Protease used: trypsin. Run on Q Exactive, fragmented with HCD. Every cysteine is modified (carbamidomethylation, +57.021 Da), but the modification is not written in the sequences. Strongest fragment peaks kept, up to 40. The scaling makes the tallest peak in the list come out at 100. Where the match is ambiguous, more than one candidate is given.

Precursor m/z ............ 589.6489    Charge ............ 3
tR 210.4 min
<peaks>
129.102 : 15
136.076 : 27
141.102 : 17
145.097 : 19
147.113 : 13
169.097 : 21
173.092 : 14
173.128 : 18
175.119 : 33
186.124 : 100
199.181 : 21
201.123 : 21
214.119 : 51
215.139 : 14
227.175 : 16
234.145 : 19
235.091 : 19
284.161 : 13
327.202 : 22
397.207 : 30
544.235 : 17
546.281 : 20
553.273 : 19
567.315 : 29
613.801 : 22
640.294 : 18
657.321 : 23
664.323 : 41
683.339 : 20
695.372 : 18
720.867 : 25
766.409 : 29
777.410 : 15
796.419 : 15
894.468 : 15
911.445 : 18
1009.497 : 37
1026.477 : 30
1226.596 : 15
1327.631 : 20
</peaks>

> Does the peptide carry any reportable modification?
None to report.

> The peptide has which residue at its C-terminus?
The residue is arginine (R).

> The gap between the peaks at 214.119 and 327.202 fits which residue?
The spacing of 113.083 matches leucine or isoleucine (L/I), whose residue mass is 113.084.

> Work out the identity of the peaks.
175.119 is y1, 546.281 is y4, 683.339 is y5, 796.419 is y6, 911.445 is y7, 1026.477 is y8, 1226.596 is y10, 613.801 is y10(2+), 1327.631 is y11, 664.323 is y11(2+), 720.867 is y12(2+), 777.410 is y13(2+), 214.119 is b2, 327.202 is b3, 186.124 is a2, 173.128 is int. SL-CO, 199.181 is int. IL-CO, 201.123 is int. SL, 215.139 is int. LT, 227.175 is int. IL

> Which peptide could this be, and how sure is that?
1) NVILTSLDDLHNWAR, 0.99

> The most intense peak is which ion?
m/z: 186.124 | Ion: a2 | Description: the first 2 residues (NV), charge 1+, minus CO

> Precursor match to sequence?
Compared with the calculated m/z (589.6443), the error amounts to +7.8 ppm.

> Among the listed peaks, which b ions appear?
b2 and b3.

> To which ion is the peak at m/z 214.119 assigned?
The m/z 214.119 peak is b2, meaning the first 2 residues (NV), charge 1+.